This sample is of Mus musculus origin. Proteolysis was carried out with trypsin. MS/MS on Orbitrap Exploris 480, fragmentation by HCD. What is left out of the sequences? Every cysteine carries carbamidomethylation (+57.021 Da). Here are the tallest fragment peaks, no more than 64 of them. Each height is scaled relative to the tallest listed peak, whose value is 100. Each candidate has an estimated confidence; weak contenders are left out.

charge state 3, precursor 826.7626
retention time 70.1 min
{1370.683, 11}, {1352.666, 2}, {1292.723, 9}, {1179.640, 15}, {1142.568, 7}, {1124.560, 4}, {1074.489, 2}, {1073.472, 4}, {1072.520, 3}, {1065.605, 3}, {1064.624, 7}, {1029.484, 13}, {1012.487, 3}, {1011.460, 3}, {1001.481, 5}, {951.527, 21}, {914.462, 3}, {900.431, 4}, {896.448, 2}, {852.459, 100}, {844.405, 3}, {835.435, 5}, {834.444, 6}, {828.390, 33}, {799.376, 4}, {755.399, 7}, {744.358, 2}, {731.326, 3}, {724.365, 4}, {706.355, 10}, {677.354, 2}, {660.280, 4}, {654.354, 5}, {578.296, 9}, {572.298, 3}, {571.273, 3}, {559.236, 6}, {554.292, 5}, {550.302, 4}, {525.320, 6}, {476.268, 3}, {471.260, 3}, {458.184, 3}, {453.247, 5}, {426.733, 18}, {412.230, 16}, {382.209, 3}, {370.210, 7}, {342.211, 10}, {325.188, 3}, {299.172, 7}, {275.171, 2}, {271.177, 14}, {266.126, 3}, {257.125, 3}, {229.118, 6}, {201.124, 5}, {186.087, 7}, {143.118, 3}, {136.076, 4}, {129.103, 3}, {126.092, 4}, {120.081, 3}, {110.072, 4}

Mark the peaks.
m/z 275.171: y2
m/z 412.230: y3
m/z 525.320: y4
m/z 654.354: y5
m/z 755.399: y6
m/z 852.459: y7
m/z 426.733: y7²⁺
m/z 951.527: y8
m/z 476.268: y8²⁺
m/z 1064.624: y9
m/z 1179.640: y10
m/z 1292.723: y11
m/z 186.087: b3
m/z 299.172: b4
m/z 370.210: b5
m/z 471.260: b6
m/z 572.298: b7
m/z 744.358: b9
m/z 1073.472: b11
m/z 129.103: y1-H2O
m/z 834.444: y7-H2O
m/z 835.435: y7-NH3
m/z 453.247: b6-H2O
m/z 554.292: b7-H2O
m/z 271.177: a4
m/z 342.211: a5
m/z 201.124: int DI-CO
m/z 229.118: int DI
m/z 266.126: int HQ
m/z 578.296: int PTEIH
m/z 706.355: int PTEIHQ
m/z 110.072: immonium H

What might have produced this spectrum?
AGGLATTGDK(+86.00)DILDIVPTEIHQK 0.99

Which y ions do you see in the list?
y2, y3, y4, y5, y6, y7, y8, y9, y10 and y11.

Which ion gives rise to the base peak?
The peak at m/z 852.459 belongs to y7, i.e. the last 7 residues (PTEIHQK), charge 1+.